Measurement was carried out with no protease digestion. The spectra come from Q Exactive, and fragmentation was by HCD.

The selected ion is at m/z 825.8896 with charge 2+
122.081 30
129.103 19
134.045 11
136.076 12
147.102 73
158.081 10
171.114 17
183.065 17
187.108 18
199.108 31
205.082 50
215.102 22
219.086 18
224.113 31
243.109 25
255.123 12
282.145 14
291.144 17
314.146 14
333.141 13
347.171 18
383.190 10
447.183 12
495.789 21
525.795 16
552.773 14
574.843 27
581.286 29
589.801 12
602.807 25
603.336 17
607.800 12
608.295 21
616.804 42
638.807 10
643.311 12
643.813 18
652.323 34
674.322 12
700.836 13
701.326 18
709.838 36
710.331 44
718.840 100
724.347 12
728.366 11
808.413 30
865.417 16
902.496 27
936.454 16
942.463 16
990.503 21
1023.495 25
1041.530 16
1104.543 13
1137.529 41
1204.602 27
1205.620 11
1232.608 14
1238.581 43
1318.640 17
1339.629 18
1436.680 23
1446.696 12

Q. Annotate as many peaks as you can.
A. 134.045 -> y1 | 205.082 -> y2 | 333.141 -> y4 | 447.183 -> y5 | 865.417 -> y8 | 936.454 -> y9 | 1023.495 -> y10 | 1137.529 -> y11 | 1238.581 -> y12 | 1339.629 -> y13 | 1436.680 -> y14 | 718.840 -> y14 2+ | 215.102 -> b2 | 942.463 -> b9 | 1041.530 -> b10 | 1204.602 -> b11 | 602.807 -> b11 2+ | 1318.640 -> b12 | 1446.696 -> b14 | 709.838 -> y14-H2O 2+ | 710.331 -> y14-NH3 2+ | 187.108 -> a2 | 171.114 -> int. PT-CO | 199.108 -> int. PT | 243.109 -> int. NGA | 314.146 -> int. NGAA | 136.076 -> imm Y

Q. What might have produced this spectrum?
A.
1) VDPTTNSARVYNGAAD (confident, 99%)

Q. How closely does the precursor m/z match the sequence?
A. Calc. m/z 825.8895, error +0.1 ppm.

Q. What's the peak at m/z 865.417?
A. The ion at m/z 865.417 is y8, corresponding to the last 8 residues (RVYNGAAD), charge 1+.

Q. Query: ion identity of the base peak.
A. The identity of the m/z 718.840 peak is y14 2+: the last 14 residues (PTTNSARVYNGAAD), charge 2+.